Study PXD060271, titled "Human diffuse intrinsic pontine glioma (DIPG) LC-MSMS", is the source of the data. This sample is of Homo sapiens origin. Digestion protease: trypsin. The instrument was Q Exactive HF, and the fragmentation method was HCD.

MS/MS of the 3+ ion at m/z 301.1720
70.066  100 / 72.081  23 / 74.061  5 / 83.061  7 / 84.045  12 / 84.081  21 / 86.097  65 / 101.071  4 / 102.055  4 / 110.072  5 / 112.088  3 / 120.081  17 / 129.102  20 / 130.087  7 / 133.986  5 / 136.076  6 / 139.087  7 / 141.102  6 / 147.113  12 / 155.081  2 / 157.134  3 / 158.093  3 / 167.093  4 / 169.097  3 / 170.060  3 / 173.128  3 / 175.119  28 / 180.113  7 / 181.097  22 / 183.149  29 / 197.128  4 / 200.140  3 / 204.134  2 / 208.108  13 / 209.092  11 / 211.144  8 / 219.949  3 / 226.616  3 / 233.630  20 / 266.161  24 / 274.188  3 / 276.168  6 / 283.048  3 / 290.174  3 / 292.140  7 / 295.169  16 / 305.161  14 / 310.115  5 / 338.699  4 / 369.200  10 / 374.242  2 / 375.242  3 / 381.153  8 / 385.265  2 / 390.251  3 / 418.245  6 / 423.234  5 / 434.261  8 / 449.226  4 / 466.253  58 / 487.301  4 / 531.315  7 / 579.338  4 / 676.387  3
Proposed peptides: {"QPPLPH[+57.0215]R": 0.90}
Mods: carbamidomethylation on H6
Formula: C40H64N14O10
Calculated monoisotopic mass: 900.4930 Da
Mass error: +1.3 ppm
Explained intensity: 60%
Bonds covered: 5 of 6
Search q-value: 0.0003
Source protein: KH domain-containing, RNA-binding, signal transduction-associated protein 1 (KHDRBS1, Q07666)
Residues: 37-43
Protein's organism: Homo sapiens
Stretches of unproven order: Q1-P2
Annotation:
70.066  100 [immonium P] / 72.081  23 [unassigned] / 74.061  5 [unassigned] / 83.061  7 [unassigned] / 84.045  12 [immonium Q-NH3] / 84.081  21 [unassigned] / 86.097  65 [immonium L/I] / 101.071  4 [a1] / 102.055  4 [unassigned] / 110.072  5 [immonium H] / 112.088  3 [immonium R-NH3] / 120.081  17 [unassigned] / 129.102  20 [unassigned] / 130.087  7 [unassigned] / 133.986  5 [unassigned] / 136.076  6 [unassigned] / 139.087  7 [unassigned] / 141.102  6 [unassigned] / 147.113  12 [unassigned] / 155.081  2 [unassigned] / 157.134  3 [unassigned] / 158.093  3 [y1-NH3] / 167.093  4 [unassigned] / 169.097  3 [unassigned] / 170.060  3 [unassigned] / 173.128  3 [unassigned] / 175.119  28 [y1] / 180.113  7 [unassigned] / 181.097  22 [unassigned] / 183.149  29 [internal PL-CO] / 197.128  4 [unassigned] / 200.140  3 [unassigned] / 204.134  2 [unassigned] / 208.108  13 [b2-H2O] / 209.092  11 [b2-NH3] / 211.144  8 [internal PL] / 219.949  3 [unassigned] / 226.616  3 [unassigned] / 233.630  20 [y3^2] / 266.161  24 [unassigned] / 274.188  3 [unassigned] / 276.168  6 [unassigned] / 283.048  3 [unassigned] / 290.174  3 [y4^2] / 292.140  7 [internal PH[+57.0215]] / 295.169  16 [parent-H2O^3] / 305.161  14 [b3-H2O] / 310.115  5 [unassigned] / 338.699  4 [y5^2] / 369.200  10 [y2] / 374.242  2 [unassigned] / 375.242  3 [unassigned] / 381.153  8 [unassigned] / 385.265  2 [unassigned] / 390.251  3 [unassigned] / 418.245  6 [b4-H2O] / 423.234  5 [unassigned] / 434.261  8 [unassigned] / 449.226  4 [y3-NH3] / 466.253  58 [y3] / 487.301  4 [unassigned] / 531.315  7 [unassigned] / 579.338  4 [y4] / 676.387  3 [y5]